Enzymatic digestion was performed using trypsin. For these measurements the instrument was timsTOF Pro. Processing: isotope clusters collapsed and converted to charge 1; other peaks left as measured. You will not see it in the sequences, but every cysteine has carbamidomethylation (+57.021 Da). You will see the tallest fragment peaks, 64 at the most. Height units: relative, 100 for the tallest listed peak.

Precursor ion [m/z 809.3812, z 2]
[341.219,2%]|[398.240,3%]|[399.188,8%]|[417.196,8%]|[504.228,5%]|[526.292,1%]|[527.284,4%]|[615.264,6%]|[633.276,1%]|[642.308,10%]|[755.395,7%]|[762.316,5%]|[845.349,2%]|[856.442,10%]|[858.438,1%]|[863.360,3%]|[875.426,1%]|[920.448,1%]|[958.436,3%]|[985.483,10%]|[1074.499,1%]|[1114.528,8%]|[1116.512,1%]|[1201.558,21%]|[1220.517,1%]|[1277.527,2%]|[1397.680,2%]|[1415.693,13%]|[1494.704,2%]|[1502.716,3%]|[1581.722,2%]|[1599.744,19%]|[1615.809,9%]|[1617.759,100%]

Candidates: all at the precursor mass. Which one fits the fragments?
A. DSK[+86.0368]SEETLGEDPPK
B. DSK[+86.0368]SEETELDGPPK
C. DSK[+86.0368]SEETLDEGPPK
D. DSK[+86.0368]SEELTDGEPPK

C
Compare the matched b and y ions: 15 for A, 16 for B, 18 for C and 14 for D.

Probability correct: 0.90
Peak identities:
341.219	y3
398.240	y4
527.284	y5
642.308	y6
755.395	y7
856.442	y8
985.483	y9
1114.528	y10
1201.558	y11
1415.693	y12
1502.716	y13
417.196	b3
504.228	b4
633.276	b5
762.316	b6
863.360	b7
1220.517	b10
1277.527	b11
1397.680	y12-H2O
399.188	b3-H2O
615.264	b5-H2O
845.349	b7-H2O
958.436	b8-H2O
1617.759	prec